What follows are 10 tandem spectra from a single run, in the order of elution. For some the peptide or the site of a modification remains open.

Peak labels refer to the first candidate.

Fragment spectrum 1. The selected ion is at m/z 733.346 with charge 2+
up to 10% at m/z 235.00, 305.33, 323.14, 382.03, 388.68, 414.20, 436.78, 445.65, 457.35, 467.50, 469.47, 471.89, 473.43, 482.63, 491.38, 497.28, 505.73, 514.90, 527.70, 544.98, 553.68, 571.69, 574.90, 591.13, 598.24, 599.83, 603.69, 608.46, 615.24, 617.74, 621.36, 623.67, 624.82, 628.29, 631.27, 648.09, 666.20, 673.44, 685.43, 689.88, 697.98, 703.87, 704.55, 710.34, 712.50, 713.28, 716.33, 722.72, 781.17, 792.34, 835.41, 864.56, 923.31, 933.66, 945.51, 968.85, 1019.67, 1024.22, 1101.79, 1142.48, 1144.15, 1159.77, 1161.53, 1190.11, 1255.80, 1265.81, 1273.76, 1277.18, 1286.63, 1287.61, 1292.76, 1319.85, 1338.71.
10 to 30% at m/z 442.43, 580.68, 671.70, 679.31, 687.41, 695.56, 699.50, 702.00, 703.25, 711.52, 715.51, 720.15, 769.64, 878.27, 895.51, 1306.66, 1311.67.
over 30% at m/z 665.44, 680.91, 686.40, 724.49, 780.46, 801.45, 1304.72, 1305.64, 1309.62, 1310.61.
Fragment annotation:
mz,ion
608.46,y6
665.44,y7 +G
780.46,y8 +D
895.51,y9 +D
442.43,b1 +[TMTpro]-H
686.40,b3 +ED
801.45,b4 +D
945.51,b6 +GS
724.49,precursor-H2O++
687.41,b3 M+1
Peptide call: [TMTpro]-HEDDGSTTSGR
Assignment confidence: secure, 99%
Modifications: a TMTpro tag on the N-terminus
Molecular formula: C51[13C]7H93N17[15N]2O25
Bonds covered: 6 of 10
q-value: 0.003
Precursor neutral mass: 1464.677 Da

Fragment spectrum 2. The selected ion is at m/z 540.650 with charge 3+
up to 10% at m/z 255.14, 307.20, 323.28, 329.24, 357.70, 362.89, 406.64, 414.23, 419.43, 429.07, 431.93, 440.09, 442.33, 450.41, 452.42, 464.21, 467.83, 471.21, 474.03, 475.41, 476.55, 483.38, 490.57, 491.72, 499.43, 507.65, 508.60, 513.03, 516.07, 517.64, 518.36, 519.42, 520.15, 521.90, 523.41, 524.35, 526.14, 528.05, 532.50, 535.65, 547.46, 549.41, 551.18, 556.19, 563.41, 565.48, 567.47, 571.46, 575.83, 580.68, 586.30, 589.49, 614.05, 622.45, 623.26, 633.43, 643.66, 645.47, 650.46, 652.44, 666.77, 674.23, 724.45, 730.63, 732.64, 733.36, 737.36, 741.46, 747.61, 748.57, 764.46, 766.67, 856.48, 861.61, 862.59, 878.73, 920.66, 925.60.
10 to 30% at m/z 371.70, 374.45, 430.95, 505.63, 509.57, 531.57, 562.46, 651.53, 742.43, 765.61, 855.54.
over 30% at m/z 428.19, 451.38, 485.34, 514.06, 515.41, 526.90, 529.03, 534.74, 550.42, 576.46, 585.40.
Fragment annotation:
mz,ion
451.38,y1 +K[TMTpro]
550.42,y2 +V
651.53,y3 +T
765.61,y4 +N
442.33,b1 +[TMTpro]-H
742.43,b4 +NGE
371.70,b4++
855.54,b5 +I
428.19,b5++
485.34,b6++ +N
374.45,y4-H2O++
430.95,y5-H2O++
526.90,b7-H2O++
576.46,b8-H2O++
585.40,a3 or b8++
534.74,precursor-H2O+++
452.42,y1 M+1
652.44,y3 M+1
766.67,y4 M+1
856.48,b5 M+1
Peptide call: [TMTpro]-HNGEINTVK[TMTpro]
Assignment confidence: secure, 99%
Modifications: a TMTpro tag on the N-terminus and a TMTpro tag on K9
Molecular formula: C58[13C]14H120N16[15N]4O21
Bonds covered: 6 of 8
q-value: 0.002
Precursor neutral mass: 1618.928 Da

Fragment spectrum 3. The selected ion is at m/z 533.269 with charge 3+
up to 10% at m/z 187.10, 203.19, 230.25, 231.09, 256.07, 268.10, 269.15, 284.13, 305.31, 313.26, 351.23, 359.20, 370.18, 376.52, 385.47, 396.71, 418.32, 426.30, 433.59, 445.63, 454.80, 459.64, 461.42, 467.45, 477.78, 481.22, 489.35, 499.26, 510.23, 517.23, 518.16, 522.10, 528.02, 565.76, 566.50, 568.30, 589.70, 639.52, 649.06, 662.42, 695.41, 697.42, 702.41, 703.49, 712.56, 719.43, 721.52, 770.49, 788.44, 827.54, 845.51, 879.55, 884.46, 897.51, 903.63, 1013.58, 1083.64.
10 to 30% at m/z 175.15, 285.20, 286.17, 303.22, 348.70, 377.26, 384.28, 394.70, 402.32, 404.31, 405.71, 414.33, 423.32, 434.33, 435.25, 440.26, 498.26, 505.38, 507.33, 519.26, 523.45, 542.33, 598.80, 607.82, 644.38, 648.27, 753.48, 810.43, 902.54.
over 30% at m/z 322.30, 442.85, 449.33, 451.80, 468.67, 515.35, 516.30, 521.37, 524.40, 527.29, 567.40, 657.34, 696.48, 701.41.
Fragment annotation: none
Peptide call: unidentified
Precursor neutral mass: 1596.785 Da

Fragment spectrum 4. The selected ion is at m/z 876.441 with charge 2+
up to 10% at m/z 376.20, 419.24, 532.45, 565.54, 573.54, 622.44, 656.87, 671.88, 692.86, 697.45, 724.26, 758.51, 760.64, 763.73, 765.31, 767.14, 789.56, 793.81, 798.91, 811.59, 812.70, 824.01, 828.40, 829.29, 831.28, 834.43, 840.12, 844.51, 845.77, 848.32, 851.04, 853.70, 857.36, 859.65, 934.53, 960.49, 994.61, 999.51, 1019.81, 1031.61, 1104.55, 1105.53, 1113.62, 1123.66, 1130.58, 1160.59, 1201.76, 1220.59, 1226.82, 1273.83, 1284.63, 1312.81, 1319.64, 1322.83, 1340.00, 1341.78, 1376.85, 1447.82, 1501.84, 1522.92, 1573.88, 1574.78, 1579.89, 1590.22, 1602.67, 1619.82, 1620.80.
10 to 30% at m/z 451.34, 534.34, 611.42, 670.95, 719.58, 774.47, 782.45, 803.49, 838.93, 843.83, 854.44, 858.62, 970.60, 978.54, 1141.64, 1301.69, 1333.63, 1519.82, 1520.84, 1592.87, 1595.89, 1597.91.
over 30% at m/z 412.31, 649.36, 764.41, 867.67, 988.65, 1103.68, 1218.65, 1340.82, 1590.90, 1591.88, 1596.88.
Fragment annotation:
mz,ion
451.34,y1 +K[TMTpro]
611.42,y2 +C[Carbamidomethyl]
774.47,y3 +Y
988.65,y5 +LT
1103.68,y6 +D
1218.65,y7 +D
1333.63,y8 +D
419.24,b1 +[TMTpro]-N
534.34,b2 +D
649.36,b3 +D
764.41,b4 +D
978.54,b6 +LT
1141.64,b7 +Y
1301.69,b8 +C[Carbamidomethyl]
970.60,y5-H2O
960.49,b6-H2O
1123.66,b7-H2O
1284.63,b8-NH3
1113.62,a7
867.67,precursor-H2O++
765.31,b4 M+1
1104.55,y6 M+1
Peptide call: [TMTpro]-NDDDLTYC[Carbamidomethyl]K[TMTpro]
Assignment confidence: secure, 99%
Modifications: a TMTpro tag on the N-terminus, carbamidomethylation on C8 and a TMTpro tag on K9
Molecular formula: C62[13C]14H120N14[15N]4O26S
Bonds covered: 7 of 8
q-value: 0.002
Precursor neutral mass: 1750.867 Da

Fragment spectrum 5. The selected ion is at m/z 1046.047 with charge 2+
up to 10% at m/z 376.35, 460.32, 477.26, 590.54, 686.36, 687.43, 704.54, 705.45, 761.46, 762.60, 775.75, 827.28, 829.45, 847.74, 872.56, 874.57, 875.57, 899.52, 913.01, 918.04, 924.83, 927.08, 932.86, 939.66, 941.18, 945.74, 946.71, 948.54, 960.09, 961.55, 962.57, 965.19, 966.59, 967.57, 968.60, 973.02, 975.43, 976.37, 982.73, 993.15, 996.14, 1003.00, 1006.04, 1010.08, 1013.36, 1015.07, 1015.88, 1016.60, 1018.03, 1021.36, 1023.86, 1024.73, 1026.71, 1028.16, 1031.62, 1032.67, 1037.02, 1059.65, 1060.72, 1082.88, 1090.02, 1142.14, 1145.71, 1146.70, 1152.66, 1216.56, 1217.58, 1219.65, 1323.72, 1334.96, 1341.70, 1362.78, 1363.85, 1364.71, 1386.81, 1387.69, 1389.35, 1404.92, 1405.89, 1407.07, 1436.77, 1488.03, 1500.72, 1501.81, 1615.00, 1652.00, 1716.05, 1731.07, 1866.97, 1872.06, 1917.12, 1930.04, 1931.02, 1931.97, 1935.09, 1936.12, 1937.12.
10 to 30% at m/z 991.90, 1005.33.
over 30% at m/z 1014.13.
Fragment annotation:
mz,ion
1145.71,y10
761.46,b5
874.57,b6 +I
945.74,b7 +A
1059.65,b8 +N
1501.81,b12
1013.36,y9-H2O
1387.69,b11-NH3
762.60,b5 M+1
875.57,b6 M+1
946.71,b7 M+1
Peptide call: [TMTpro]-ATINGIANPTM[Oxidation]PEVGER with an M+1 precursor
Assignment confidence: secure, 98%
Modifications: a TMTpro tag on the N-terminus and oxidation on M11
Molecular formula: C82[13C]7H149N23[15N]2O30S
Bonds covered: 5 of 16
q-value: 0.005
Precursor neutral mass: 2090.079 Da (M+1 peak)

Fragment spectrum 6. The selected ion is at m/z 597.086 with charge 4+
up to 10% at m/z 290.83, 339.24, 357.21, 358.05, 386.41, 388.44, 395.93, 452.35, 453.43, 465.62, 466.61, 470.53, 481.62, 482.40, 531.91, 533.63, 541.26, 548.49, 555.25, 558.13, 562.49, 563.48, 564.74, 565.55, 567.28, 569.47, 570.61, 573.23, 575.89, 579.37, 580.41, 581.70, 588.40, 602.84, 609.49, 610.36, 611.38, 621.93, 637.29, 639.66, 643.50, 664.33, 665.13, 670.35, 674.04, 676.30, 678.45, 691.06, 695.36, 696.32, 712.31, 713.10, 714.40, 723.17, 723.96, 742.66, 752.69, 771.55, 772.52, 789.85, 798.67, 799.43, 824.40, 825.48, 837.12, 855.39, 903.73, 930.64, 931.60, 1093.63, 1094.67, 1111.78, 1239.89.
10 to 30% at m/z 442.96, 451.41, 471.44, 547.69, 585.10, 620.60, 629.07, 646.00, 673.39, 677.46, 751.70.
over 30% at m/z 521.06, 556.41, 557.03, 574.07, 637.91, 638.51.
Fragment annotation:
mz,ion
451.41,y1 +K[TMTpro]
580.41,y2 +E
677.46,y3 +D[Dehydrated]
339.24,y3++
395.93,y4++ +L
574.07,y8++
609.49,y9++ +A
637.91,y10++ +G
673.39,y11++ +A
723.17,y12++ +V
751.70,y13++ +G
771.55,b6
442.96,b7++ +I
471.44,b8++ +G
521.06,b9++ +V
556.41,b10++ +A
585.10,b11++ +G
620.60,b12++ +A
798.67,b16++
562.49,y2-H2O
629.07,y10-H2O++
547.69,b10-H2O++
452.35,y1 M+1
563.48,y2-H2O M+1
678.45,y3 M+1
Peptide call: [TMTpro]-GAPIAGIGVAGAPSGDLD[Dehydrated]EK[TMTpro]
Assignment confidence: probable, 85%
Modifications: a TMTpro tag on the N-terminus, dehydration on D18 and a TMTpro tag on K20
Molecular formula: C93[13C]14H175N23[15N]4O33
Bonds covered: 11 of 19
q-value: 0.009
Precursor neutral mass: 2384.315 Da

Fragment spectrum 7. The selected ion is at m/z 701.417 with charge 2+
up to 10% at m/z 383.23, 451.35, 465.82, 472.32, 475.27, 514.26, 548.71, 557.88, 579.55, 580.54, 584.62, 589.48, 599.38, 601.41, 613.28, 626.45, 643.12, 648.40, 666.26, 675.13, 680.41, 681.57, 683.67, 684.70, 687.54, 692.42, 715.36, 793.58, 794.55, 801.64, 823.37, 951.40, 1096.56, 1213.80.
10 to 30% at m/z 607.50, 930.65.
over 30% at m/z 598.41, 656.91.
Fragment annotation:
mz,ion
472.32,y5
601.41,y6 +E
687.54,b4
801.64,b5 +N
930.65,b6 +E
1213.80,b9 +PSV
692.42,precursor-H2O++
Peptide call: [TMTpro]-GIVLNEPSVVA
Assignment confidence: probable, 90%
Modifications: a TMTpro tag on the N-terminus
Molecular formula: C57[13C]7H109N13[15N]2O19
Bonds covered: 4 of 10
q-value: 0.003
Precursor neutral mass: 1400.819 Da

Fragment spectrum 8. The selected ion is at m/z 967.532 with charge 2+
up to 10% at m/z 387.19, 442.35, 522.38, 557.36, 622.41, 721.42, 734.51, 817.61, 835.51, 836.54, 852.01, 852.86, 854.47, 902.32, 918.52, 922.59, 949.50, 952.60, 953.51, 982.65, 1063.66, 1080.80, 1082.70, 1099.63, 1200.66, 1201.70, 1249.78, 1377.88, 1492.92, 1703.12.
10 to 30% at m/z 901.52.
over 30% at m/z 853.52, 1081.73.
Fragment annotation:
mz,ion
442.35,y4
557.36,y5 +D
853.52,y8 +PAQ
952.60,y9 +V
1200.66,y11 +TF
734.51,b5
982.65,b7 +TF
1081.73,b8 +V
1249.78,b10 +PA
1377.88,b11 +Q
1492.92,b12 +D
817.61,b6-H2O
1063.66,b8-H2O
854.47,y8 M+1
953.51,y9 M+1
1201.70,y11 M+1
Peptide call: [TMTpro]-TGATVTFVPAQDPIVN
Assignment confidence: secure, 99%
Modifications: a TMTpro tag on the N-terminus
Molecular formula: C81[13C]7H141N19[15N]2O27
Bonds covered: 6 of 15
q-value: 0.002
Precursor neutral mass: 1933.049 Da

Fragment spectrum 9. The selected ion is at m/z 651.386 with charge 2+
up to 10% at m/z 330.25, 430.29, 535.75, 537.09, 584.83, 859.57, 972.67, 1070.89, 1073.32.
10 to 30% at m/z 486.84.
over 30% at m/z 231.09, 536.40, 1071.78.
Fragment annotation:
mz,ion
231.09,y2 +PD
330.25,y3 +V
859.57,b6
972.67,b7 +L
486.84,b7++
1071.78,b8 +V
Peptide call: [TMTpro]-LALAGELVPD
Assignment confidence: probable, 90%
Modifications: a TMTpro tag on the N-terminus
Molecular formula: C53[13C]7H101N11[15N]2O18
Bonds covered: 3 of 9
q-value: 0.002
Precursor neutral mass: 1300.757 Da

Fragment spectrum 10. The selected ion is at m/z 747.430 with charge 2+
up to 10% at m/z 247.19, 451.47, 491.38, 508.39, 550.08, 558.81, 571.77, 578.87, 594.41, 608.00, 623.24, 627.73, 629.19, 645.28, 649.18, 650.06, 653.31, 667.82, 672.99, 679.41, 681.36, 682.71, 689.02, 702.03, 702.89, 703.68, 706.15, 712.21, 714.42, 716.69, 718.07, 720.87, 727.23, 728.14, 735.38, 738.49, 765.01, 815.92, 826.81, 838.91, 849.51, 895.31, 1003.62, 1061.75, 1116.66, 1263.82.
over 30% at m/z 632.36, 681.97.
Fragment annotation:
mz,ion
645.28,b3 +[TMTpro]-QLV
1003.62,b7
1116.66,b8 +L
558.81,b8++
1263.82,b9 +F
738.49,precursor-H2O++
Peptide call: [TMTpro]-QLVGDGELFVL
Assignment confidence: probable, 90%
Modifications: a TMTpro tag on the N-terminus
Molecular formula: C63[13C]7H113N13[15N]2O20
Bonds covered: 4 of 10
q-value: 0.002
Precursor neutral mass: 1492.845 Da

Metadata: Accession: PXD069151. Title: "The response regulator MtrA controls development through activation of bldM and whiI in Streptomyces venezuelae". Organism(s): Streptomyces venezuelae. The study asks how the response regulator MtrA controls development in Streptomyces venezuelae, whose deletion mutant is bald on R2YE but sporulates on MYM agar. Wild-type and mtrA deletion strains were grown on MYM or R2YE (without glucose) agar and compared by TMT-multiplexed proteomics. Mycelium from 5-day agar colonies lysed (SDS, French press, boiling), methanol/chloroform precipitated, trypsin digested, TMT16plex (12 channels) labelled, pooled, high-pH reversed-phase fractionated, analysed on Orbitrap Eclipse with RTS. Experimental condition: strain: NRRL B-65442; material: mycelium from agar colonies; time: 5 days; mixed channels: wild type and mtrA deletion, each on MYM agar and R2YE agar; genome: NZ_CP018074.1. Protease: trypsin. Setup: Orbitrap Eclipse, CID. Low-resolution MS/MS; allow 0.5 m/z on fragment masses.